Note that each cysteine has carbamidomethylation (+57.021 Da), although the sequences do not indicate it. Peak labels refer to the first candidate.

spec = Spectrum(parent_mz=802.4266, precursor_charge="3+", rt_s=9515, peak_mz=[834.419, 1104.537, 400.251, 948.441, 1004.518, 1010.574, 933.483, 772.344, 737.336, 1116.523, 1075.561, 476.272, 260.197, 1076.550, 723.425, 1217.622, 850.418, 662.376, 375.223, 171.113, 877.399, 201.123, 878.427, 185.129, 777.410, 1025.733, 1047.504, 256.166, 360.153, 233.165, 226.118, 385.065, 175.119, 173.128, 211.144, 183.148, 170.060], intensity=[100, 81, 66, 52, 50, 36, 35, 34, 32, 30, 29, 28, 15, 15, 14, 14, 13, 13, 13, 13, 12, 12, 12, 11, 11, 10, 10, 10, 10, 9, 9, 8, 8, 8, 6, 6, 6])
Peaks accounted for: 260.197 -> y2 +LK, 375.223 -> y3 +D, 476.272 -> y4 +T, 662.376 -> y6 +SV, 777.410 -> y7 +D, 834.419 -> y8 +G, 933.483 -> y9 +V, 1004.518 -> y10 +A, 1075.561 -> y11 +A, 211.144 -> b2 +LP, 877.399 -> b8, 948.441 -> b9 +A, 1047.504 -> b10 +V, 1104.537 -> b11 +G, 1217.622 -> b12 +I, 183.148 -> a2, 171.113 -> int. AV, 173.128 -> int. VT-CO, 185.129 -> int. IA, 201.123 -> int. VT, 256.166 -> int. IAA, 360.153 -> int. PFD
Interpretation: LPFDAGFEAVGIIAAVGDSVTDLK
Confidence: near certain
Calculated monoisotopic mass: 2404.2526 Da | Intensity explained: 64% | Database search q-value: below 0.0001 | Protein: Enoyl reductase (ER) domain-containing protein (LOC100797559, I1JEV3) | Location: 352-375 | Stretches of unproven order: L1-P2, F3-E8, S19-V20, L23-K24

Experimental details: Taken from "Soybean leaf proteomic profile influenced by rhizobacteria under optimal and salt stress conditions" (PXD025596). Source organism: Glycine max. Sample details: material: leaf; setting: growth chamber, vermiculite; time: 28 days after planting. Proteolytic enzyme: trypsin. Instrument: Q Exactive HF.